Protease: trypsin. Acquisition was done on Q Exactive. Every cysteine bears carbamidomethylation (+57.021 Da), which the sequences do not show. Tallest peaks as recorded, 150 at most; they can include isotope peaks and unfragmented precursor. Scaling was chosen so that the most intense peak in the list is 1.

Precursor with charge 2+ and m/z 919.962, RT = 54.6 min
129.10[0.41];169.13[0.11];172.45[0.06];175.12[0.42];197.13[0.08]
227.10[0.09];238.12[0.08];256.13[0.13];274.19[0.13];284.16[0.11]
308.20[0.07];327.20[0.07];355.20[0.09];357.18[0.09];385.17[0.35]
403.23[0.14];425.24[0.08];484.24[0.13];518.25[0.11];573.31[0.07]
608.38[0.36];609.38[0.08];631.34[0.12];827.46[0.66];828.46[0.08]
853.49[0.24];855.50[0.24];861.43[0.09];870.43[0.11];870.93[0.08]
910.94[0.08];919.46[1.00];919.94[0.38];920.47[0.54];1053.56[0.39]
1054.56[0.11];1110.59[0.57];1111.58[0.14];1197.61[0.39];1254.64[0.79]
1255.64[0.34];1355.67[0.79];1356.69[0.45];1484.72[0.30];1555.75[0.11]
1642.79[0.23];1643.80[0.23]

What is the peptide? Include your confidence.
VPSAETGSGPEPVLDEVR
How sure: 99%

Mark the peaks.
mz,ion
175.12,y1
274.19,y2
403.23,y3
518.25,y4
631.34,y5
827.46,y7
1053.56,y9
1110.59,y10
1197.61,y11
1254.64,y12
1355.67,y13
1484.72,y14
1555.75,y15
1642.79,y16
870.43,y17^2+
197.13,b2
284.16,b3
355.20,b4
484.24,b5
861.43,y17-H2O^2+
169.13,a2
327.20,a4
910.94,precursor-H2O^2+
227.10,PE internal
238.12,PSA-H2O internal
256.13,PSA internal
385.17,PSAE internal
425.24,PVLD internal
828.46,y7 isotope
870.93,y17^2+ isotope
1054.56,y9 isotope
1255.64,y12 isotope
1643.80,y16 isotope

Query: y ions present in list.
y1, y2, y3, y4, y5, y7, y9, y10, y11, y12, y13, y14, y15, y16 and y17.

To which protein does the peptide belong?
Ataxin-3 homolog (DPMN_095771, A0A9D4L8K9), residues 320 to 337.